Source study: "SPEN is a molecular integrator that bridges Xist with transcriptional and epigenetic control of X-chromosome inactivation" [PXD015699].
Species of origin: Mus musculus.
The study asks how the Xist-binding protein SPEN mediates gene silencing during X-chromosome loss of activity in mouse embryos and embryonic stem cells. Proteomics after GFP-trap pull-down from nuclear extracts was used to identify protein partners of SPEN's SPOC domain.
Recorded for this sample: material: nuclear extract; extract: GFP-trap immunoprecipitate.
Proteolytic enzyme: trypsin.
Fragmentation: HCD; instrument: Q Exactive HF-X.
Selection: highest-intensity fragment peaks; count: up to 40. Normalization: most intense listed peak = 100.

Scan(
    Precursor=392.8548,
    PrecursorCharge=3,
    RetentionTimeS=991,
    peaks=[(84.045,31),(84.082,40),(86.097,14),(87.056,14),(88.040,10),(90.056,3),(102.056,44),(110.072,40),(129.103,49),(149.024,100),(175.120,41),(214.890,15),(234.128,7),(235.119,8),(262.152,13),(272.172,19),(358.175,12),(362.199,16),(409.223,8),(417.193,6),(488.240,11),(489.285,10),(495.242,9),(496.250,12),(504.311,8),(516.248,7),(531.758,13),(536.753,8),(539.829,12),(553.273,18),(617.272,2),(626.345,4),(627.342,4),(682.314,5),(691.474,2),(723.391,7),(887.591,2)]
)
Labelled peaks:
y1 +R: 175.120
y2 +S: 262.152
y3 +F: 409.223
y4 +S: 496.250
y5 +G: 553.273
y6 +E: 682.314
y8(2+) +RH: 488.240
y9(2+) +S: 531.758
b4: 495.242
a1: 87.056
imm. E-H2O: 84.045
imm. E: 102.056
imm. H: 110.072
Likeliest peptide: NSRHEGSFSR
Confidence in the match: 99%
Alternative assignments: nothing close
Modifications: none | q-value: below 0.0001 | Species: Mus musculus